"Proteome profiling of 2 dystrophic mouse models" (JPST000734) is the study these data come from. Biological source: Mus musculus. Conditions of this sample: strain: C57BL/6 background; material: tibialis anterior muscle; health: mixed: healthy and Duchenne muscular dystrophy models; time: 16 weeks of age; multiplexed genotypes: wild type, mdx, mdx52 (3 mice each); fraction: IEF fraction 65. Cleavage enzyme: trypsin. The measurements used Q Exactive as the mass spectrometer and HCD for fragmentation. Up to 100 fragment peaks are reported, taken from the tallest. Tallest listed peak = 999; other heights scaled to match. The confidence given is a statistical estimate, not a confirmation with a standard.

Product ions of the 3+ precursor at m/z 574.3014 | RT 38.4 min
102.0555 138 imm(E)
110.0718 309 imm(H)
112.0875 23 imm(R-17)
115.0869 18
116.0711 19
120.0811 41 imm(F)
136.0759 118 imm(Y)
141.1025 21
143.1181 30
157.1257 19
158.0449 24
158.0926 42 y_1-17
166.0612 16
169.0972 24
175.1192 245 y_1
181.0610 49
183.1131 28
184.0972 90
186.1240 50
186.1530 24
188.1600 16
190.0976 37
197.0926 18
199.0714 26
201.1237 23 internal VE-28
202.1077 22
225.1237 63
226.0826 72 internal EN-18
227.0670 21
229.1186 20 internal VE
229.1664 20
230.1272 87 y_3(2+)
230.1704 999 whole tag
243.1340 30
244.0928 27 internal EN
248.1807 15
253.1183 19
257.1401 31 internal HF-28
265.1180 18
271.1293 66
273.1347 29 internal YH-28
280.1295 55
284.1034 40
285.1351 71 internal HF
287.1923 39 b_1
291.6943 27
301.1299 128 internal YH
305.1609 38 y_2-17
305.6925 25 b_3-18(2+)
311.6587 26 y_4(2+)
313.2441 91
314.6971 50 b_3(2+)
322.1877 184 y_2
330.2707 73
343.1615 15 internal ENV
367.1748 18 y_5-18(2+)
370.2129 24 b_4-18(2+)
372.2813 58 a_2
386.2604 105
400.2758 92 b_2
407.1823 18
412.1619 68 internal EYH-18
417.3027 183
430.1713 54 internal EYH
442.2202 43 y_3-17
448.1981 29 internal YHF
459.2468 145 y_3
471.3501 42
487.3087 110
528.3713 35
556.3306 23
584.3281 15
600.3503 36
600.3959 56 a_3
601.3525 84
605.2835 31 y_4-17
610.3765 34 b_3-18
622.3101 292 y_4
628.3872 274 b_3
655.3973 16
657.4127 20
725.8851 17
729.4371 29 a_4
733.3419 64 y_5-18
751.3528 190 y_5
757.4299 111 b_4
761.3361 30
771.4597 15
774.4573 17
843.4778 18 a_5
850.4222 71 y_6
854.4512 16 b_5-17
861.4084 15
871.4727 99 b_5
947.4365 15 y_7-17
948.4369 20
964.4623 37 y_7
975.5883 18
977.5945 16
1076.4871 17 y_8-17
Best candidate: [TMT6plex]-GLK[Succinyl]ENVEYHFR - high, 90%
PTMs: a TMT 6/10/11-plex tag on the N-terminus and succinylation on K3
Chemical formula: C75[13C]4H118N19[15N]O23
Bonds covered: 10 of 10
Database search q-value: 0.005
Source protein: Titin (Ttn, A2ASS6)
Organism: Mus musculus
Observed mass: 1719.882 Da
Order not fixed by the main ion series: none